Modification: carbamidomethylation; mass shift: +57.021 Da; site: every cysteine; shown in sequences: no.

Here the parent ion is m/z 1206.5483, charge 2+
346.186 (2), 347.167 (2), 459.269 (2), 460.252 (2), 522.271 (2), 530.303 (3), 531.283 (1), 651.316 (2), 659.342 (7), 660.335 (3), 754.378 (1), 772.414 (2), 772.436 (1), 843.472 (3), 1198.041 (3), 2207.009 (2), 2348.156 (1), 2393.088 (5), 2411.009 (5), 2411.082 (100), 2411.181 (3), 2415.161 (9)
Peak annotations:
| m/z | ion |
|---|---|
| 346.186 | y3+ |
| 459.269 | y4+ |
| 530.303 | y5+ |
| 659.342 | y6+ |
| 772.436 | y7+ |
| 843.472 | y8+ |
| 2207.009 | y20+ |
| 522.271 | b5+ |
| 651.316 | b6+ |
Suggested sequence: GFGFIEMNDDEGQQAIEALNGR picked at isotope +1
Match confidence: 0.45
Alternatives: GFGFIEMNDDEGQQ(deam)AIEALNGR - 0.15; GFGFIEMNDDEGQ(deam)QAIEALNGR - 0.15; GFGFIEMN(deam)DDEGQQAIEALNGR - 0.10

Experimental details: Biological source: Chryseobacterium nematophagum. Recorded for this sample: material: culture supernatant (secreted proteins); time: overnight culture; extract: TCA precipitation. The digesting enzyme was trypsin. Tandem mass spectra were obtained on timsTOF HT.